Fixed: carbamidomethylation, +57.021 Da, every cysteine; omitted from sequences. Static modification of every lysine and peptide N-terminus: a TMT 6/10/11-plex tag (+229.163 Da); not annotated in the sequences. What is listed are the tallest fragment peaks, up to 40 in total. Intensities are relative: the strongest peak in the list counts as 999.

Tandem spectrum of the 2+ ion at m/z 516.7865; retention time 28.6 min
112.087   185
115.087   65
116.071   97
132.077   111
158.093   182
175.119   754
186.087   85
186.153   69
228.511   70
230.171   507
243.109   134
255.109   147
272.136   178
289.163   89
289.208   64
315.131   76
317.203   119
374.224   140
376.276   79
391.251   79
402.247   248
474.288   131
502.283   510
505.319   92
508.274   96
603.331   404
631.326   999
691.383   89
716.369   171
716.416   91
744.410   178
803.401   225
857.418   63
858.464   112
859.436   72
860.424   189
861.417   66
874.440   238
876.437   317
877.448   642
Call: SGQELNR
Reliability: very strong, 99%
Modified residues: only the fixed ones
Molecular formula: C39[13C]4H74N13[15N]O15
Monoisotopic mass: 1031.5563 Da
Precursor mass error: +2.1 ppm
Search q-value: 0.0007
Taxon: Saccharomyces cerevisiae
Neutral mass: 1031.558 Da
Explained peaks: [(631.326, "b4"), (175.119, "y1"), (502.283, "b3"), (230.171, "whole tag"), (603.331, "a4"), (402.247, "y3"), (112.087, "immonium R-NH3"), (158.093, "y1-NH3"), (744.410, "b5"), (272.136, "y2-NH3"), (716.369, "y6"), (374.224, "b2"), (474.288, "a3"), (317.203, "b1"), (508.274, "p-NH3++"), (716.416, "a5"), (289.163, "y2"), (186.087, "internal GQ"), (315.131, "internal GQE"), (289.208, "a1")]

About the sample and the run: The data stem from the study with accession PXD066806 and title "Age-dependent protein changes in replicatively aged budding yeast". The sample was taken from Saccharomyces cerevisiae. The study asks which nuclear proteins change in abundance in the earliest stages of replicative aging in budding yeast. Nuclei from young daughter cells (about 0-2 generations) and moderately aged mother cells (about 6-7 generations) from mini-chemostat aging devices were compared by TMT proteomics, with 5 biological replicates per group multiplexed together. The sample was digested using trypsin. The instrument was Q Exactive.